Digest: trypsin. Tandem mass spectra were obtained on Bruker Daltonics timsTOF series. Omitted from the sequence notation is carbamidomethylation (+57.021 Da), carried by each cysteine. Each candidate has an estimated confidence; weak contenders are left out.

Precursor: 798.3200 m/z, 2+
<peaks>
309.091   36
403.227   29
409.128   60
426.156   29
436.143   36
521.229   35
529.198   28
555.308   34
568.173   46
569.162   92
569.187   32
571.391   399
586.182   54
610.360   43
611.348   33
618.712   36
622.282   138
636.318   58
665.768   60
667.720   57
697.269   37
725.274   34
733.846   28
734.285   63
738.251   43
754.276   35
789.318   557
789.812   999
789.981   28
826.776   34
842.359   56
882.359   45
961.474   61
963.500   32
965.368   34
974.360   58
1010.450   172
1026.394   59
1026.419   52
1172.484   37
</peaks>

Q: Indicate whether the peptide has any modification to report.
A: Yes. Modification(s): deamidation on N11.

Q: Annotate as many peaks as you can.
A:
y4 521.23
y5 +T 622.28
y7 +GY 842.36
y9 +PA 1010.45
y11^2 +CC 665.77
y12^2 +H 734.29
b3 +QHC 426.16
b4 +C 586.18
b6 +PA 754.28
b8 +GY 974.36
b12^2 725.27
b3-17 409.13
b4-18 568.17
b4-17 569.16
b9-18^2 529.20
precursor-18^2 789.32
precursor-17^2 789.81

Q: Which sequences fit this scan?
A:
1) QHCCPAGYTCN(deam)VK (confidence 0.90)

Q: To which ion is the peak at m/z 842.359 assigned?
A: The peak at m/z 842.359 belongs to y7, i.e. the last 7 residues (GYTCNVK), charge 1+.

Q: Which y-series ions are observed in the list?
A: y4, y5, y7, y9, y11 and y12.